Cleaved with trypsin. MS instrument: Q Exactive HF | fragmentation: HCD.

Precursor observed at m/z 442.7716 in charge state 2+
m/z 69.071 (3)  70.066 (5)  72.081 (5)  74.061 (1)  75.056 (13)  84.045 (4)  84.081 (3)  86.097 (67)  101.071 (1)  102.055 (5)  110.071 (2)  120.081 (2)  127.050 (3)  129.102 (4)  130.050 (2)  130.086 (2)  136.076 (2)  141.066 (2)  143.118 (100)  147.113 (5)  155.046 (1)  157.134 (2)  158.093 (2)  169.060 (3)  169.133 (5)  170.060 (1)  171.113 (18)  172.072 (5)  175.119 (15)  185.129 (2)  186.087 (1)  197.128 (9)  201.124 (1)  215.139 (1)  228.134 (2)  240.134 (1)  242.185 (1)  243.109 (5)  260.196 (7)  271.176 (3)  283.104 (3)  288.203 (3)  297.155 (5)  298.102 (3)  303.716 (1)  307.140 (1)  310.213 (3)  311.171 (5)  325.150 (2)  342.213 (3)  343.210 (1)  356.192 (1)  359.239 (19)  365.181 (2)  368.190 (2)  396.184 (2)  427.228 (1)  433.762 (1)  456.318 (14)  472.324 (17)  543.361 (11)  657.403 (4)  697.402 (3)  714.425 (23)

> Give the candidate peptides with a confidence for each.
GIGNAIALR
How sure: 99%

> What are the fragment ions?
86.10 = imm. L/I, 143.12 = a2, 157.13 = internal AI-CO, 158.09 = y1-NH3, 171.11 = b2, 172.07 = internal GN, 175.12 = y1, 185.13 = internal AI, 186.09 = internal NA, 228.13 = b3, 243.11 = internal GNA, 271.18 = y2-NH3, 288.20 = y2, 325.15 = b4-NH3, 342.21 = y3-NH3, 356.19 = internal IGNA, 359.24 = y3, 396.18 = b5-NH3, 433.76 = p-H2O++, 472.32 = y4, 543.36 = y5, 657.40 = y6, 697.40 = y7-NH3, 714.43 = y7

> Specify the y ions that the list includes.
y1, y2, y3, y4, y5, y6 and y7.

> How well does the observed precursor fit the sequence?
A theoretical m/z of 442.7693 puts the error at +5.3 ppm.

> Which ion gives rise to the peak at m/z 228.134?
You are looking at b3 at m/z 228.134, which corresponds to the first 3 residues (GIG), charge 1+.

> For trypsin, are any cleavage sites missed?
Missed cleavages: none.